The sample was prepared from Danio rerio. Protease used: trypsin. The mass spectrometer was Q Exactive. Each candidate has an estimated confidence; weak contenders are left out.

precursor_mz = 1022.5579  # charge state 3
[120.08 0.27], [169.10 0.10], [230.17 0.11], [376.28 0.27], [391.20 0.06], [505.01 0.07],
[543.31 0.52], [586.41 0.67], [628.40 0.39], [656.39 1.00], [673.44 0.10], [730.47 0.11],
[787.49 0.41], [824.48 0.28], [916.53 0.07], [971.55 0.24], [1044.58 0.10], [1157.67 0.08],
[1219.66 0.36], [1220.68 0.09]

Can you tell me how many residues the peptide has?
27 residues in total.

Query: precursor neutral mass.
Taking the proton mass 1.00728 off the m/z and then multiplying by 3 gives 3064.652 Da.

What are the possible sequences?
#1 (+229.16)-AGGAGIPAFFTPTGYGTLIQEGGSPIK(+229.16) [confident, 99%]

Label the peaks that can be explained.
120.08  F immonium
169.10  int PA
230.17  whole tag
376.28  y1
543.31  b5
586.41  y3
628.40  a6
656.39  b6
673.44  y4
730.47  y5
787.49  y6
824.48  b8
916.53  y7
971.55  b9
1044.58  y8
1157.67  y9
1219.66  b11

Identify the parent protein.
Succinyl-CoA:3-ketoacid-coenzyme A transferase (oxct1b, Q08CC2), residues 155 to 181 (shared; other genes: 1).

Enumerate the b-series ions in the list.
b5, b6, b8, b9 and b11.

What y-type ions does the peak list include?
y1, y3, y4, y5, y6, y7, y8 and y9.